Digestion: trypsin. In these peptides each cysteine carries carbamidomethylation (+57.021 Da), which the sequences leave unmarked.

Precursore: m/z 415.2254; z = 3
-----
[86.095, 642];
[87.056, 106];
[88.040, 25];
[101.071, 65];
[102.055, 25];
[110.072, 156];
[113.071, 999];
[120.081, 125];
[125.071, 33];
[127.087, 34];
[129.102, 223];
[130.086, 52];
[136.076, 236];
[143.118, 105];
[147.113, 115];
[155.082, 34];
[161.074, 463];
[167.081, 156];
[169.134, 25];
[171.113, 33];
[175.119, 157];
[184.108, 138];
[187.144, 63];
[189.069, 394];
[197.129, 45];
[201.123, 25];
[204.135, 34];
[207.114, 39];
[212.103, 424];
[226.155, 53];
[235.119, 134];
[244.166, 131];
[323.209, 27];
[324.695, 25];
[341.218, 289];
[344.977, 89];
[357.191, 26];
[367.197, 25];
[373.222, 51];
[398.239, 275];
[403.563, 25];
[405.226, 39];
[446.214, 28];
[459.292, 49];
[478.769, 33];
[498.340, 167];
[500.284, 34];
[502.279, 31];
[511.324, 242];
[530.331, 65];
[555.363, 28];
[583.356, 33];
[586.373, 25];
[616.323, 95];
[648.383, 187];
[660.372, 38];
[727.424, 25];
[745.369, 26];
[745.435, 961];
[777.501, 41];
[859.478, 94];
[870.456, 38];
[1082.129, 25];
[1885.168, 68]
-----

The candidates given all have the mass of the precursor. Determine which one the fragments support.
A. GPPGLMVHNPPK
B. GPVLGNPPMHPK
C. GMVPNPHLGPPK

Chosen: C (GMVPNPHLGPPK). Compare the matched b and y ions: 5 for A, 3 for B and 13 for C.

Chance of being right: 0.99
Identified fragments:
86.10  imm L/I
87.06  imm N
110.07  imm H
127.09  int. GP-CO
129.10  y1-H2O
130.09  y1-NH3
147.11  y1
155.08  int. GP
161.07  a2
169.13  int. VP-CO
171.11  y3^2+
184.11  int. PN-CO
189.07  b2
197.13  int. VP
212.10  int. PN
226.16  y2-H2O
235.12  int. PH
244.17  y2
323.21  y3-H2O
324.70  y6^2+
341.22  y3
373.22  y7^2+
398.24  y4
405.23  int. PHLG
446.21  int. PNPH
478.77  y9^2+
502.28  int. PHLGP
511.32  y5
616.32  int. PNPHLG
648.38  y6
745.44  y7
859.48  y8